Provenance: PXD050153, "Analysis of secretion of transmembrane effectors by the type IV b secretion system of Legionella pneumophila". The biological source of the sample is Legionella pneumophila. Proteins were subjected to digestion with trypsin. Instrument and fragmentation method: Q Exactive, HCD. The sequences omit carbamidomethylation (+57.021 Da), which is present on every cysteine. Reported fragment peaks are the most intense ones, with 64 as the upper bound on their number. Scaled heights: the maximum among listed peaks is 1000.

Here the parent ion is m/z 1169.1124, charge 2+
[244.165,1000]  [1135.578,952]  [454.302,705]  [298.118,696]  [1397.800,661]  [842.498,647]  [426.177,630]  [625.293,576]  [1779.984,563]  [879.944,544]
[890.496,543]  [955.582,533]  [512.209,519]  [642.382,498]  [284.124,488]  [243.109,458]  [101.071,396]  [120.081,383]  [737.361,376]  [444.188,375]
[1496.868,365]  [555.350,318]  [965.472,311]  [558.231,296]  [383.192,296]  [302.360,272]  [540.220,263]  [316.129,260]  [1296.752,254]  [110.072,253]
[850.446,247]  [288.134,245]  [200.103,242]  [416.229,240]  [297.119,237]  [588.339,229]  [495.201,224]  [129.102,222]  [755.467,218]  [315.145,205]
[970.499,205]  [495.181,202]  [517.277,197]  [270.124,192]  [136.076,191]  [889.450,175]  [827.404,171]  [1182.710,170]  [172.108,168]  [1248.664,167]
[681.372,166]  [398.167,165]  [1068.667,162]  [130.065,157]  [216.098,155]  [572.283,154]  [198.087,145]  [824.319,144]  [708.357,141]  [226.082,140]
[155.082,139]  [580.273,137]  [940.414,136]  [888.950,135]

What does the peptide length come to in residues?
Residue count: 21.

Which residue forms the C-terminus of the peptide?
Lysine [K].

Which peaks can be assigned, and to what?
y2 +PK 244.165, y4 +PL 454.302, y5 +T 555.350, y6 +S 642.382, y7 +L 755.467, y8 +S 842.498, y9 +L 955.582, y10 +I 1068.667, y11 +N 1182.710, y12 +N 1296.752, y13 +T 1397.800, y14 +V 1496.868, y17 +PGE 1779.984, y17^2 890.496, b2 +EW 316.129, b3 +Q 444.188, b4 +N 558.231, b8 940.414, y1-H2O 129.102, b2-H2O 298.118, b3-H2O 426.177, b4-H2O 540.220, b7-NH3 824.319, a2 288.134, int PG 155.082, int TN-H2O 198.087, int TN 216.098, int QN 243.109, int PGE 284.124, int WQ 315.145, int PGEV 383.192, int NPGE 398.167, imm Q 101.071

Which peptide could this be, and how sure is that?
EWQNPGEVTNNILSLSTPLPK (confident, 99%)

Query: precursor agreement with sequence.
The expected m/z is 1169.1079, making the error +3.9 ppm.

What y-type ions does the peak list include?
y2, y4, y5, y6, y7, y8, y9, y10, y11, y12, y13, y14 and y17.

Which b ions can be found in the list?
b2, b3, b4 and b8.